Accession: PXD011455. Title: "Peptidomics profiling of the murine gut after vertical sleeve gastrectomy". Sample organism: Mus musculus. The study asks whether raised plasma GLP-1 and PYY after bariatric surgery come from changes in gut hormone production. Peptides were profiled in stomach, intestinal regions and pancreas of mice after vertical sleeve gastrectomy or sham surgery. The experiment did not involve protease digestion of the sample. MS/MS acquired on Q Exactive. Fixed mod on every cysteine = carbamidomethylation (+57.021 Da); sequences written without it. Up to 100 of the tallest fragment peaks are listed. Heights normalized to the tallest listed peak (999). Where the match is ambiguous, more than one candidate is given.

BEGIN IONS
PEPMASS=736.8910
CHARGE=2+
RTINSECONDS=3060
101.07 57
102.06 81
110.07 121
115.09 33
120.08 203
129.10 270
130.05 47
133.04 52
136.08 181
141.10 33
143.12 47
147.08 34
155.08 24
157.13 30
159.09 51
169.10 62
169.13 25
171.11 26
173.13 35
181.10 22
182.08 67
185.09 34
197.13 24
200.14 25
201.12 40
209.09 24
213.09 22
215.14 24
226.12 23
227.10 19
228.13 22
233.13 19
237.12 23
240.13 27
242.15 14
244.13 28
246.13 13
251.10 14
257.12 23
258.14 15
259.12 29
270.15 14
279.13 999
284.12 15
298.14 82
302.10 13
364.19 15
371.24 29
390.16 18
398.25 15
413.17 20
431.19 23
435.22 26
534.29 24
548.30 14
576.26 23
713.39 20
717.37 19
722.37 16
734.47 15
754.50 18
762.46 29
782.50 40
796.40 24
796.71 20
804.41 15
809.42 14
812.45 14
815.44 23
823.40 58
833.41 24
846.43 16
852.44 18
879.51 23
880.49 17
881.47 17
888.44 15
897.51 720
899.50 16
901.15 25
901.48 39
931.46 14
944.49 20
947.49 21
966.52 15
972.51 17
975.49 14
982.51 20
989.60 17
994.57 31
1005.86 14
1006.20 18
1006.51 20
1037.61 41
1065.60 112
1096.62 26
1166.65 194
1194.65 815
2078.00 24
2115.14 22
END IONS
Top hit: AIGRITGLDPAEPY [99%]
PTMs: none
Precursor mass error: +0.2 ppm
Explained intensity: 63%
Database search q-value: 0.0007
Protein: Pancreatic triacylglycerol lipase (Pnlip, Q6P8U6)
Residues: 185-198
Observed mass: 1471.767 Da
Matched peaks:
182.08 → y_1
279.13 → y_2
576.26 → y_5
242.15 → b_3
398.25 → b_4
897.51 → b_9
994.57 → b_10
1065.60 → b_11
1194.65 → b_12
390.16 → y_3-18
880.49 → b_9-17
157.13 → a_2
1037.61 → a_11
1166.65 → a_12
141.10 → int PA-28
143.12 → int IG-28
169.10 → int PA
171.11 → int IG
185.09 → int DP-28
197.13 → int IT-18
209.09 → int EP-18
213.09 → int DP
215.14 → int IT
227.10 → int EP
284.12 → int DPA
298.14 → int PAE
371.24 → int RIT
102.06 → immonium E
136.08 → immonium Y